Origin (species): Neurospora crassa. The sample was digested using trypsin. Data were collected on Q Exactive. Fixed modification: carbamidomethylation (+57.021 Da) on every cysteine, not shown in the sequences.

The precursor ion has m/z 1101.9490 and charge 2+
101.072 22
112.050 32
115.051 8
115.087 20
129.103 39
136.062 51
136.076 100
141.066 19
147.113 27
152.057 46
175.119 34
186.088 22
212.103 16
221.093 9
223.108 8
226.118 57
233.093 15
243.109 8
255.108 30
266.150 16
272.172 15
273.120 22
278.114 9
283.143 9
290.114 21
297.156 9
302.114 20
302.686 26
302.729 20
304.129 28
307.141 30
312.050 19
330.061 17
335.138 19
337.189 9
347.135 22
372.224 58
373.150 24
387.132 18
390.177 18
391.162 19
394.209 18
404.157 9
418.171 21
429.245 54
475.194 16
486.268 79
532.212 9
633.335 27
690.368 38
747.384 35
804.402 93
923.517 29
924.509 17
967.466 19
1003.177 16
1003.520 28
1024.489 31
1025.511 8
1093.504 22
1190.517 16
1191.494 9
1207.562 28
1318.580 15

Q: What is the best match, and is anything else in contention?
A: GGASYGGGYQNS[+79.9663]GYGGGFGGPQK
Posterior probability: 99%

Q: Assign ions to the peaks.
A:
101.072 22 Q immonium
112.050 32 ?
115.051 8 b(2)
115.087 20 ?
129.103 39 y(1)-18
136.062 51 ?
136.076 100 Y immonium
141.066 19 ?
147.113 27 y(1)
152.057 46 ?
175.119 34 ?
186.088 22 b(3)
212.103 16 int GGP
221.093 9 int YG
223.108 8 ?
226.118 57 int PQ
233.093 15 ?
243.109 8 int QN
255.108 30 b(4)-18
266.150 16 ?
272.172 15 ?
273.120 22 b(4)
278.114 9 int YGG
283.143 9 int GPQ
290.114 21 ?
297.156 9 ?
302.114 20 ?
302.686 26 ?
302.729 20 ?
304.129 28 ?
307.141 30 ?
312.050 19 ?
330.061 17 ?
335.138 19 int YGGG
337.189 9 ?
347.135 22 ?
372.224 58 y(3)
373.150 24 ?
387.132 18 ?
390.177 18 ?
391.162 19 ?
394.209 18 ?
404.157 9 ?
418.171 21 b(5)-18
429.245 54 y(4)
475.194 16 b(6)-18
486.268 79 y(5)
532.212 9 b(7)-18
633.335 27 y(6)
690.368 38 y(7)
747.384 35 y(8)
804.402 93 y(9)
923.517 29 ?
924.509 17 ?
967.466 19 y(10)
1003.177 16 ?
1003.520 28 ?
1024.489 31 y(11)
1025.511 8 ?
1093.504 22 y(12)-98
1190.517 16 ?
1191.494 9 y(12)
1207.562 28 y(13)-98
1318.580 15 ?

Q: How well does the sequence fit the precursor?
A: Against the calculated m/z of 1101.9475, the error is +1.4 ppm.

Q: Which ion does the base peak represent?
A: It is Y immonium at m/z 136.076: the immonium ion of tyrosine.

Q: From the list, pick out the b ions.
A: b2, b3 and b4.

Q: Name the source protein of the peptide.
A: Zinc knuckle domain-containing protein (NCU08923, Q7S753), residues 100 to 122.